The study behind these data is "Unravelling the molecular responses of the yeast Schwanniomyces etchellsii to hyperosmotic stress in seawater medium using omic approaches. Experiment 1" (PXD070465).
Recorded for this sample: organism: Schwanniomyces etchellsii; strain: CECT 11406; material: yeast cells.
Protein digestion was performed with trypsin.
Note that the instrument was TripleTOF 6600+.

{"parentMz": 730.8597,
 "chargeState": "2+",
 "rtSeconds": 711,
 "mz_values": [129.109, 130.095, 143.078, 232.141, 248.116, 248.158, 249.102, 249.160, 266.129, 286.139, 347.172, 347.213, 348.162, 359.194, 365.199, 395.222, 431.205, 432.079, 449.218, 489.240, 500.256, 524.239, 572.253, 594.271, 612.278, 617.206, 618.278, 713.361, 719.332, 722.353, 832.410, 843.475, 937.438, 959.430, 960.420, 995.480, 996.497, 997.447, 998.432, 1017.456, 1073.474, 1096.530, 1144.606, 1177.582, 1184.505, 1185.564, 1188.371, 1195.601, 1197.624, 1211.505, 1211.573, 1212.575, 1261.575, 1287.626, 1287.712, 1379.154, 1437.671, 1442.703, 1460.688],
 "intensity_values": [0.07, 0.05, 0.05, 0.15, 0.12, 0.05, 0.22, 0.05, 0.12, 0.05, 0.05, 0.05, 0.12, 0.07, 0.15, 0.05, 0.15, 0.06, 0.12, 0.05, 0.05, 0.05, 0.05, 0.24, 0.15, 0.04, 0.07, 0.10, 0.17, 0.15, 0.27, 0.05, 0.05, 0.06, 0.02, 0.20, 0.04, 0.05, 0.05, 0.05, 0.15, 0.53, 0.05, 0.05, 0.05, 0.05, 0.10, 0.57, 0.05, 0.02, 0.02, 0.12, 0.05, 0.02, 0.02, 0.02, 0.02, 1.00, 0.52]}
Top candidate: QHVTYLTEAADGR
Estimated confidence: 99%
Alternative assignments: none
Elemental formula: C62H97N19O22
Calculated mass: 1459.7056 Da
Precursor error: -0.5 ppm
Share of listed intensity explained: 48%
Backbone bonds with an ion: 9 of 12
Precursor neutral mass: 1459.705 Da
Residues the ladder does not order: Q1-H2, G12-R13
Peak identities: 232.14 y2; 248.12 b2-H2O; 249.10 b2-NH3; 266.13 b2; 347.17 y3; 348.16 b3-NH3; 365.20 b3; 449.22 b4-NH3; 489.24 y5; 612.28 b5-NH3; 618.28 y6; 719.33 y7; 722.35 p-NH3^2; 832.41 y8; 995.48 y9; 1096.53 y10; 1177.58 y11-H2O; 1195.60 y11; 1211.57 b11-H2O; 1212.58 b11-NH3